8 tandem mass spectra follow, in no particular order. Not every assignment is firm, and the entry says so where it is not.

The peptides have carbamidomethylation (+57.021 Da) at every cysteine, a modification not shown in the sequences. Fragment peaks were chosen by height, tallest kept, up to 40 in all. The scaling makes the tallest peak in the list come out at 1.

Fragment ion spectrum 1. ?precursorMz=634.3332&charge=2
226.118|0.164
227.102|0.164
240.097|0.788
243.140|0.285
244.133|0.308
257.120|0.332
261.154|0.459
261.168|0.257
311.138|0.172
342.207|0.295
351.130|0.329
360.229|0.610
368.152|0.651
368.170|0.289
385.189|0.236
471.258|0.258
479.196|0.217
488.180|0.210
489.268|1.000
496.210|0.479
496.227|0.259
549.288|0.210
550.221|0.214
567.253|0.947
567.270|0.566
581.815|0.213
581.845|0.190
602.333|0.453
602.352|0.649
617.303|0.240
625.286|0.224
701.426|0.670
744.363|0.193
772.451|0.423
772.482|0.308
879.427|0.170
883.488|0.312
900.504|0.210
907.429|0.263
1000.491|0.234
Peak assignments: no ion series assigned
Suggested sequence: no confident match
Neutral mass: 1266.652 Da

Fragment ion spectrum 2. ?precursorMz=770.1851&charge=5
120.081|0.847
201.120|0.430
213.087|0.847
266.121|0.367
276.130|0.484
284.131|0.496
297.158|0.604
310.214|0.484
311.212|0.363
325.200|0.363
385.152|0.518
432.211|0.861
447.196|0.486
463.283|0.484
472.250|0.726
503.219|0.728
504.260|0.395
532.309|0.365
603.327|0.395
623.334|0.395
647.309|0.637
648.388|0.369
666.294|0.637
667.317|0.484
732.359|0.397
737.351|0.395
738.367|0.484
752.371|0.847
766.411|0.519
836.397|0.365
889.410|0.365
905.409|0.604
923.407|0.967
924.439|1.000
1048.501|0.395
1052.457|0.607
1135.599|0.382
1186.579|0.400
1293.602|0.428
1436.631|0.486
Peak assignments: no ion series assigned
Suggested sequence: none found
Neutral mass: 3845.889 Da

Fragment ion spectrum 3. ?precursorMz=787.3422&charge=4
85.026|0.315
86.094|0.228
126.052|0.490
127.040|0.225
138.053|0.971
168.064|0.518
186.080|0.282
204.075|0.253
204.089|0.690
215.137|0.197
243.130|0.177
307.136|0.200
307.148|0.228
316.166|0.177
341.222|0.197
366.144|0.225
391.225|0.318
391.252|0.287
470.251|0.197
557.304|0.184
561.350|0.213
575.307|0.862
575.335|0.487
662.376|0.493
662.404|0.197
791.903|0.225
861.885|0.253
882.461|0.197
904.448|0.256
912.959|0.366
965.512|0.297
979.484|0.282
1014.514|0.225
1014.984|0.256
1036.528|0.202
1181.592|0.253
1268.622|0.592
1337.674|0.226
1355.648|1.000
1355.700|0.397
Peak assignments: no ion series assigned
Suggested sequence: no peptide assigned
Neutral mass: 3145.340 Da

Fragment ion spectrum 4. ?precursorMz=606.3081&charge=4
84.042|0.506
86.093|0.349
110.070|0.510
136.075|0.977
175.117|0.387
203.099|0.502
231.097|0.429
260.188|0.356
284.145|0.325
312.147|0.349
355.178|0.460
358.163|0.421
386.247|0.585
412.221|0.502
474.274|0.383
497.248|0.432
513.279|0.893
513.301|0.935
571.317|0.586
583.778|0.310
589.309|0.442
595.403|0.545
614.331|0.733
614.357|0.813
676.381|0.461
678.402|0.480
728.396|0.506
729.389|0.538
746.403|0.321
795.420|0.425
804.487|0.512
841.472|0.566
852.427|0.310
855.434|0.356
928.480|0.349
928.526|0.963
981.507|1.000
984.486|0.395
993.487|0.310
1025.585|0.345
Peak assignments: no ion series assigned
Suggested sequence: unidentified
Neutral mass: 2421.203 Da

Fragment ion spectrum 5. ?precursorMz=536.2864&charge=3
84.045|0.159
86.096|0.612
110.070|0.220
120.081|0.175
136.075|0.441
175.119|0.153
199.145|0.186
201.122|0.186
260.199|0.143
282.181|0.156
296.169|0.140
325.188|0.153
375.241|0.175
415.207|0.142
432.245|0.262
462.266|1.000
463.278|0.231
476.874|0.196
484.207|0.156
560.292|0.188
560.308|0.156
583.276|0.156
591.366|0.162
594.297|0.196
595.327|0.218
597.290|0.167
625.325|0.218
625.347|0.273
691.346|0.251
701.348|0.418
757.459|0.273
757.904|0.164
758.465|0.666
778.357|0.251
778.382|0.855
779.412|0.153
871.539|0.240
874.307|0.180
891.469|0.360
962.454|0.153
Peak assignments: no ion series assigned
Suggested sequence: unassigned
Neutral mass: 1605.837 Da

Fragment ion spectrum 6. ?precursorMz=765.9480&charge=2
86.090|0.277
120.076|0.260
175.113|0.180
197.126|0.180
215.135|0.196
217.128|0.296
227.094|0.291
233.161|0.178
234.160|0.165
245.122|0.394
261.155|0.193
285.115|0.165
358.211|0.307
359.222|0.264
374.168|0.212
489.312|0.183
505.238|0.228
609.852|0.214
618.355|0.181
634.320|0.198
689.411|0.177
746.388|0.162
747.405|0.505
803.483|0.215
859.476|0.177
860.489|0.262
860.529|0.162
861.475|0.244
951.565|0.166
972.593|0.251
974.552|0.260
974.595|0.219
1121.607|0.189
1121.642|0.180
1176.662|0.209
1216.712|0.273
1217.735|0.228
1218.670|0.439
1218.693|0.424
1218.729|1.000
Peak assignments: 803.483 y7
Suggested sequence: VTLVDVTRNTATIK (confidence 55%)
Neutral mass: 1529.881 Da

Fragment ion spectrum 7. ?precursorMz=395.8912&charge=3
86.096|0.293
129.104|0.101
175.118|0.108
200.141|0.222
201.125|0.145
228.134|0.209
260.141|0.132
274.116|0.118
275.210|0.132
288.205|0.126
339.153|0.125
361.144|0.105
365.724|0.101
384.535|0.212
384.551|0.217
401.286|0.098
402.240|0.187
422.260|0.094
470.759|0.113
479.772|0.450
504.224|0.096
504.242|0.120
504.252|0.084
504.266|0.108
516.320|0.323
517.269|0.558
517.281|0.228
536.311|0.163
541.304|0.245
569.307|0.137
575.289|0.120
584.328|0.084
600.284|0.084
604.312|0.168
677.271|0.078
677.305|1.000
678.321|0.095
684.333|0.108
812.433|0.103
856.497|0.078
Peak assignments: 275.210 y2 +KK; 422.260 y7 2+; 479.772 y8 2+ +D; 536.311 y9 2+ +L; 228.134 b2 +NL; 129.104 y1-H2O; 470.759 y8-H2O 2+; 200.141 a2; 86.096 imm. L/I
Suggested sequence: NLDISRPDKK (confidence 70%)
Neutral mass: 1184.652 Da

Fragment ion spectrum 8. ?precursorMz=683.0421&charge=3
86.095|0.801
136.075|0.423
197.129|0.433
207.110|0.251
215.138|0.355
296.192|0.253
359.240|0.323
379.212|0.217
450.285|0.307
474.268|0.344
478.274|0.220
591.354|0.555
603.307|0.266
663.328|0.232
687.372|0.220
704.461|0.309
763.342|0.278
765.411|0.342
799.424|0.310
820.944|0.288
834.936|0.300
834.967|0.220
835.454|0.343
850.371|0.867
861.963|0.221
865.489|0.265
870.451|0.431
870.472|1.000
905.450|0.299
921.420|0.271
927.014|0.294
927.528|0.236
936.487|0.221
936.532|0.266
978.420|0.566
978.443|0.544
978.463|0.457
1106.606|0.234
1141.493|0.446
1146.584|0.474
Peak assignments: no ion series assigned
Suggested sequence: unidentified
Neutral mass: 2046.104 Da

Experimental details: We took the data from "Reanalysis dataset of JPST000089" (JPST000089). The material is from Homo sapiens. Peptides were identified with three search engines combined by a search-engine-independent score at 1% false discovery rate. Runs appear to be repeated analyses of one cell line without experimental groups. Proteolysis was carried out with trypsin. Data were collected on TripleTOF 5600.